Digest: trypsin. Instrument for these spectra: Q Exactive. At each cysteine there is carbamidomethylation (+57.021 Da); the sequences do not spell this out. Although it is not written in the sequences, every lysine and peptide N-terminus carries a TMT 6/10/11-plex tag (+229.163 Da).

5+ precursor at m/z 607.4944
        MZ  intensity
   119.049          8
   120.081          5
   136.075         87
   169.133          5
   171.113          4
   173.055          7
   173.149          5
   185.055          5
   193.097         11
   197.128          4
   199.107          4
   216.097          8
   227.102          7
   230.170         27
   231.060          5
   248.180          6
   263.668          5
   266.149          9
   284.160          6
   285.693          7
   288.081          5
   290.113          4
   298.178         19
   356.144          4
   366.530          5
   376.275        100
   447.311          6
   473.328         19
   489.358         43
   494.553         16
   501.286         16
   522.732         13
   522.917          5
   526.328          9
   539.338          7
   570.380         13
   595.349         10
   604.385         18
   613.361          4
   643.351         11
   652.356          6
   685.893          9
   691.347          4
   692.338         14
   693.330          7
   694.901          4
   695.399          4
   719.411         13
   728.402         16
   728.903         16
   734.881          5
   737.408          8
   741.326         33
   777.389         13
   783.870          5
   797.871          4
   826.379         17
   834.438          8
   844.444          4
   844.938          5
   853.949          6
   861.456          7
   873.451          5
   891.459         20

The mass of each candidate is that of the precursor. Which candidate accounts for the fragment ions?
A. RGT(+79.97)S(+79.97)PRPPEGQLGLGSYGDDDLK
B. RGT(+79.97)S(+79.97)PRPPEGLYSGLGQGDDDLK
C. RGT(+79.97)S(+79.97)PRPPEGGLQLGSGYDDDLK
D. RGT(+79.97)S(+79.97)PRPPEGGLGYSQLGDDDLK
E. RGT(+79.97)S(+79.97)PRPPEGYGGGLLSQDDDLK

Best fit: D
Matched b and y ion counts: 7 for A, 7 for B, 9 for C, 11 for D and 6 for E.

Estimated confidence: very high, 99%
Peak assignments:
376.28 → y1
489.36 → y2
604.39 → y3
719.41 → y4
834.44 → y5
891.46 → y6
522.73 → b6(2+)
741.33 → b11(2+)
494.55 → b11(3+)
797.87 → b12(2+)
826.38 → b13(2+)
873.45 → y6-H2O
526.33 → b3-H3PO4
263.67 → b3-H3PO4(2+)
693.33 → b4-H3PO4
692.34 → b11-H3PO4(2+)
777.39 → b13-H3PO4(2+)
171.11 → int. GL
173.06 → int. GD
199.11 → int. PE-CO
216.10 → int. SQ
227.10 → int. PE
231.06 → int. DD
288.08 → int. GDD
136.08 → immonium Y
230.17 → cleaved tag